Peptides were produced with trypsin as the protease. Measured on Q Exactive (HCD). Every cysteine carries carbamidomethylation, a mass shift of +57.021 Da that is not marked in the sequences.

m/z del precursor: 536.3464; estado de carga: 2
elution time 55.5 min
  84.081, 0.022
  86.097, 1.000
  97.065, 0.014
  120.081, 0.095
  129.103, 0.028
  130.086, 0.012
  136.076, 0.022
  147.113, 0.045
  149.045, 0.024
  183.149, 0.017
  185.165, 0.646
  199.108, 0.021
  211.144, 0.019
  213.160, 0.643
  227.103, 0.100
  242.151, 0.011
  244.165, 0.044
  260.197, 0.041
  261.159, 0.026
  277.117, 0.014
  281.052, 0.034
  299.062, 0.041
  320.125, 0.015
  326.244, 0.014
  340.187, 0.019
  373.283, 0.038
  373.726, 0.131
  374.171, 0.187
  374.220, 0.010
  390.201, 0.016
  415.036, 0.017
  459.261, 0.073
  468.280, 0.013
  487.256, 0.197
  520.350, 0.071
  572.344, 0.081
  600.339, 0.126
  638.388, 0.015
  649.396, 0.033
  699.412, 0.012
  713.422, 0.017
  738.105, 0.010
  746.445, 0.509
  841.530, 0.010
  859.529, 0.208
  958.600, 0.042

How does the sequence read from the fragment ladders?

Since the precursor at m/z 536.3464 has charge 2+, its neutral mass is 1070.678 Da.

y ladder, starting at 19.018 for water plus a proton, read from the C-terminus:
y1 147.113: +128.095 = K
y2 260.197: +113.084 = L/I
y3 373.283: +113.086 = L/I
y4 520.350: +147.067 = F
y5 649.396: +129.046 = E
y6 746.445: +97.049 = P
y7 859.529: +113.084 = L/I
y8 958.600: +99.071 = V
Difference between MH+ and the last y ion: 113.09 = L/I

The b series is read from the N-terminus and starts from a proton (1.007):
b2 213.160: +212.153 = possibly L/I + V (order not shown)
b3 326.244: +113.084 = L/I
b(n) 699.412: +373.168 = a gap of unknown composition
MH+ minus water minus the last b ion: 354.26 = a gap of unknown composition

Matched peptide: IVIPEFLLK. Calculated mass: 1070.674 Da. These steps cannot tell L from I.

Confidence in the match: 99%
Fragment matches:
m/z 86.097: immonium L/I
m/z 185.165: a2
m/z 213.160: b2
m/z 746.445: y6
m/z 859.529: y7
m/z 487.256: int IPEF
m/z 374.171: int PEF
m/z 373.726: y6^2
m/z 600.339: int PEFLL
m/z 227.103: int PE
m/z 120.081: immonium F
m/z 520.350: y4
m/z 147.113: y1
m/z 958.600: y8
m/z 260.197: y2
m/z 373.283: y3
m/z 649.396: y5
m/z 129.103: y1-H2O
m/z 261.159: int FL
m/z 84.081: immonium K-NH3
m/z 199.108: int PE-CO
m/z 211.144: int IP
m/z 340.187: int IPE
m/z 183.149: int IP-CO
m/z 390.201: int EFL
m/z 326.244: b3
m/z 277.117: int EF
m/z 130.086: y1-NH3
m/z 699.412: b6